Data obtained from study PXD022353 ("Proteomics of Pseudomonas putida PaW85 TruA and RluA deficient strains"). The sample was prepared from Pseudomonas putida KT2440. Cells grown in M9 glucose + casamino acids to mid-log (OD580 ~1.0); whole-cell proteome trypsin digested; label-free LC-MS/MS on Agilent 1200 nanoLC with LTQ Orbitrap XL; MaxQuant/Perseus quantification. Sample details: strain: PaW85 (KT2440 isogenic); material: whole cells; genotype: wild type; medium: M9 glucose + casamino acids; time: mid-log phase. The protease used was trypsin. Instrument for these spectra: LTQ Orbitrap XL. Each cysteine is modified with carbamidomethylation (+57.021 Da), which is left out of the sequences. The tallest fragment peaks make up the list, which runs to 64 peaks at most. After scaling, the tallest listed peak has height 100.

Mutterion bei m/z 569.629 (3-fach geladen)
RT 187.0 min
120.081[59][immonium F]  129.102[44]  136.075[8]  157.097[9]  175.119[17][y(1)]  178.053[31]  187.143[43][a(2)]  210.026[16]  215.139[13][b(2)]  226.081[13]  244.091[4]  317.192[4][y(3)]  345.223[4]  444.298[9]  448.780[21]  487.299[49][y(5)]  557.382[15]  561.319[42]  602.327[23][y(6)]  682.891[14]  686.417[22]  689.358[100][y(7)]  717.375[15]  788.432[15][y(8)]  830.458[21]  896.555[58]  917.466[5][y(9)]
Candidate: TIQTAFQEVSDGLAAR
Confidence in the match: very high, 99%
Could also be: none found
Modifications: none
Share of listed intensity explained: 49%
Bond coverage: 8 of 15
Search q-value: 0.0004
Precursor neutral mass: 1705.865 Da